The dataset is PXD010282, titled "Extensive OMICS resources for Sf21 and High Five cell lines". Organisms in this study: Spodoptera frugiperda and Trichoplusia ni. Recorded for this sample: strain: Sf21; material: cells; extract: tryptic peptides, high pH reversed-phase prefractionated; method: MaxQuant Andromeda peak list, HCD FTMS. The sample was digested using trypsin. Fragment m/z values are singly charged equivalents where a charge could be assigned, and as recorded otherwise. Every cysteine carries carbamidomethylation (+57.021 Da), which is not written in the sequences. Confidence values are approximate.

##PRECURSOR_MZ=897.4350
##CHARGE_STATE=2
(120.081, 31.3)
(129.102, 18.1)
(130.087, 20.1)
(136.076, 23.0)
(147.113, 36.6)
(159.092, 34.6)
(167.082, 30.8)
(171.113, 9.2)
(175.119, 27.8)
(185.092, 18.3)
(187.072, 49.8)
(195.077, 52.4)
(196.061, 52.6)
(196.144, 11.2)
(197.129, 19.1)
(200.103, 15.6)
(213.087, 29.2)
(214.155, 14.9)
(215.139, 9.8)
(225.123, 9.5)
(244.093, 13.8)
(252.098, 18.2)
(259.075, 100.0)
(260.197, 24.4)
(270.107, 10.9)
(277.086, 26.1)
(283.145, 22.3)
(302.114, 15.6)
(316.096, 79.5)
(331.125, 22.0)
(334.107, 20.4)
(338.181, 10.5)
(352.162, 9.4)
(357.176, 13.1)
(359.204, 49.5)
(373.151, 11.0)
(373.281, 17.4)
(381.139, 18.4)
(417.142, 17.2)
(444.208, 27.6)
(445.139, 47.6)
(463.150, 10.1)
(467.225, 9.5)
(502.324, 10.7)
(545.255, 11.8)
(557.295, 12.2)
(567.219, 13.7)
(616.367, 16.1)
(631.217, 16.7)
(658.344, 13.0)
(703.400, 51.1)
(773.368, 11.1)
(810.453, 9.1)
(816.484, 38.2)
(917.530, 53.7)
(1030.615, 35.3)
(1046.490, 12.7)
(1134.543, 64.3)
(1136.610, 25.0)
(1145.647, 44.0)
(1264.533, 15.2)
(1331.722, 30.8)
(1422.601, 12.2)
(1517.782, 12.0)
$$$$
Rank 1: EM[Oxidation]GEWDLTLSNELIK (confident, 99%)
PTMs: oxidation on M2 | Calculated mass: 1792.8553 Da | Protein: Piwi-like protein Siwi (LOC118265711, A0A2H1VJ96) | Position in protein: 466-480 | Taxon: Spodoptera frugiperda
Fragment annotation: 129.10 is y1-H2O+; 130.09 is y1-NH3+; 147.11 is y1+; 159.09 is immonium W; 187.07 is int GE; 197.13 is int LT-H2O; 213.09 is b2-CH4SO+; 215.14 is int LT; 244.09 is int NE; 259.08 is b2-H2O+; 260.20 is y2+; 270.11 is b3-CH4SO+; 277.09 is b2+; 302.11 is int WD; 316.10 is b3-H2O+; 331.13 is int SNE; 334.11 is b3+; 357.18 is int NEL; 373.15 is int GEW; 373.28 is y3+; 444.21 is int LSNE; 445.14 is b4-H2O+; 463.15 is b4+; 502.32 is y4+; 616.37 is y5+; 631.22 is b5-H2O+; 703.40 is y6+; 816.48 is y7+; 917.53 is y8+; 1030.62 is y9+; 1145.65 is y10+; 1331.72 is y11+; 1517.78 is y13+